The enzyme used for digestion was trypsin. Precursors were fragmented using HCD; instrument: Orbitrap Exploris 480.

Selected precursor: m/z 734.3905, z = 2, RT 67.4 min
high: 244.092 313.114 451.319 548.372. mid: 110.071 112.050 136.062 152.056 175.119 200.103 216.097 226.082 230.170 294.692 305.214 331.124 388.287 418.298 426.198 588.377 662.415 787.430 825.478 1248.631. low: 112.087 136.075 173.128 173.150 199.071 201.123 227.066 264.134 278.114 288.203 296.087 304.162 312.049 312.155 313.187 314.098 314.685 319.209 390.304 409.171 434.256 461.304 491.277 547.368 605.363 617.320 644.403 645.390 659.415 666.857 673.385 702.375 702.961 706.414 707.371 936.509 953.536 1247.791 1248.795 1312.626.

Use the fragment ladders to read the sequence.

The 2+ precursor ion, m/z 734.3905, has neutral mass 1466.766 Da.

y-ion ladder, read starting at the C-terminus, from H2O plus a proton (19.018):
y1 451.319: +432.301 = K(+304.21)
y2 548.372: +97.053 = P
y3 662.415: +114.043 = N
y4 825.478: +163.063 = Y
y5 953.536: +128.058 = Q
Step from the final y ion to the whole peptide (MH+): 514.24 = residues not identified by this step

From the N-terminus, the b series, with one proton (1.007) as its origin:
b2 244.092: +243.085 = a gap that fits D + Q, or E + N, or G + W (order open)
b3 331.124: +87.032 = S

Across the two ladders, b 331.124 to the complement of y 953.536: 184.12 = a gap that fits A + L/I (order open)

What the steps support is [243.085]S[184.12]QYNPK[TMTpro]; they leave the rest open.

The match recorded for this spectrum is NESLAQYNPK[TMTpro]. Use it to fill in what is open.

- NE: calculated 243.086, observed 243.085
- LA: calculated 184.121, observed 184.12
The peptide's calculated mass is 1466.769 Da.

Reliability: 0.99
Peak annotations: y2 at 548.37; b2 at 244.09; b3-H2O at 313.11; y1 at 451.32; whole tag at 305.21; b3 at 331.12; y3 at 662.42; b2-H2O at 226.08; b4-H2O at 426.20; y4 at 825.48; internal AQ at 200.10; a2 at 216.10; Y immonium at 136.08; internal SL at 201.12; b2-NH3 at 227.07; internal SL-CO at 173.13; y5-NH3 at 936.51; b3-NH3 at 314.10; y5 at 953.54; y3-NH3 at 645.39; internal LAQ at 313.19; internal YN at 278.11; y3-H2O at 644.40